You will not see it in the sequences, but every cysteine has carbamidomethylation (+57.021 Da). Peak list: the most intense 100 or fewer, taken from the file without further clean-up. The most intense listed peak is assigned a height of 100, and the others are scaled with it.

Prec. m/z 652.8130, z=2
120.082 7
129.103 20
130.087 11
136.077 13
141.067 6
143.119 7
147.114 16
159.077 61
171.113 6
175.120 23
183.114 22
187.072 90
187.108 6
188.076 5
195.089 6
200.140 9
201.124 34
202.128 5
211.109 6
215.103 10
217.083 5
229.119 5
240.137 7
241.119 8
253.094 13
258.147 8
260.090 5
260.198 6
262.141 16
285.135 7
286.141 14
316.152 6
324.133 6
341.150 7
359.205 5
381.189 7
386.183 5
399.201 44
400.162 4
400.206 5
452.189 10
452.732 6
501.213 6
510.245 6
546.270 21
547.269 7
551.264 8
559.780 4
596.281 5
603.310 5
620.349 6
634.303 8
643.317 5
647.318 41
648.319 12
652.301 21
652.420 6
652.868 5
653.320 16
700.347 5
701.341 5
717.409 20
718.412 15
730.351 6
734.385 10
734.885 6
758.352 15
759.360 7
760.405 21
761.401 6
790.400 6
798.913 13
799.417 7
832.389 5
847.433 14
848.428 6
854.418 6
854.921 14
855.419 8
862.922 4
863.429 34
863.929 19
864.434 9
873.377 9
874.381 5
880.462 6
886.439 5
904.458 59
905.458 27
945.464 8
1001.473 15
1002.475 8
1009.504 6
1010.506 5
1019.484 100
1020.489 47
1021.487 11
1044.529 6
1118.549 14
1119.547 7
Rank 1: DAVDGSITFHDK, high
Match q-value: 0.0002 | Protein: Malate synthase (MLS, Q9LZC3) | Residues: 148-159 | Protein's organism: Arabidopsis thaliana
Fragment annotation: imm F at 120.082, y1-H2O at 129.103, y1-NH3 at 130.087, internal-AV-CO at 143.119, y1 at 147.114, a2 at 159.077, internal-AV at 171.113, internal-SI-H2O at 183.114, b2 at 187.072, internal-VD-CO at 187.108, b2 M+1 at 188.076, internal-SI at 201.124, internal-SI M+1 at 202.128, internal-VD at 215.103, internal-HD at 253.094, a3 at 258.147, internal-DGS at 260.090, y2 at 262.141, internal-FH at 285.135, b3 at 286.141, y3-H2O at 381.189, internal-TFH at 386.183, y3 at 399.201, internal-FHD at 400.162, y3 M+1 at 400.206, y8 2+ at 452.732, internal-TFHD at 501.213, y9 2+ at 510.245, y4 at 546.270, y4 M+1 at 547.269, y10-NH3 2+ at 551.264, y10 2+ at 559.780, y5 at 647.318, y5 M+1 at 648.319, y6 at 760.405, y7 at 847.433, y8-H2O at 886.439, y8 at 904.458, y8 M+1 at 905.458, y9-H2O at 1001.473, y9-H2O M+1 at 1002.475, y9 at 1019.484, y9 M+1 at 1020.489, y9 M+2 at 1021.487, y10 at 1118.549, y10 M+1 at 1119.547

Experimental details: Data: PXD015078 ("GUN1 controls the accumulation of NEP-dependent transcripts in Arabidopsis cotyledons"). Taxonomy: Arabidopsis thaliana. Digested with trypsin. Mass spectrometer: Q Exactive.